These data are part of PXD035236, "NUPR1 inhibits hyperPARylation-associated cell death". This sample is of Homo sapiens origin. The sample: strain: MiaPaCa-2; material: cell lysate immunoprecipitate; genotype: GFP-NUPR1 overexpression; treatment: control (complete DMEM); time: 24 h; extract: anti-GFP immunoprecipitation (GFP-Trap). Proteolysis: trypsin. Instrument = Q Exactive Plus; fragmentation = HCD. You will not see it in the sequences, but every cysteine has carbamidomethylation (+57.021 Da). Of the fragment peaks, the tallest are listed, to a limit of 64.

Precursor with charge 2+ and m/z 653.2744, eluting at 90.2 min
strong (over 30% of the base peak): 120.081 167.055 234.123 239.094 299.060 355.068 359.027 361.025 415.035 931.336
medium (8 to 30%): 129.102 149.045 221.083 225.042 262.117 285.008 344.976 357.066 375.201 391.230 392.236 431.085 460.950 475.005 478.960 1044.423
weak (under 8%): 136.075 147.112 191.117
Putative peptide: NFLSYDCGSDK, 90%
Molecular formula: C55H80N14O21S
Precursor mass error: -0.1 ppm
Matched intensity: 22%
Bond coverage: 3 of 10
From protein: UL16-binding protein 3 (ULBP3, Q9BZM4)
Protein positions: 61-71
Protein's organism: Homo sapiens
Fragment assignments:
ion	m/z
Imm-F	120.08
y1-H2O	129.10
Imm-Y	136.08
y1	147.11
a2	234.12
b2	262.12
b3	375.20
y8	931.34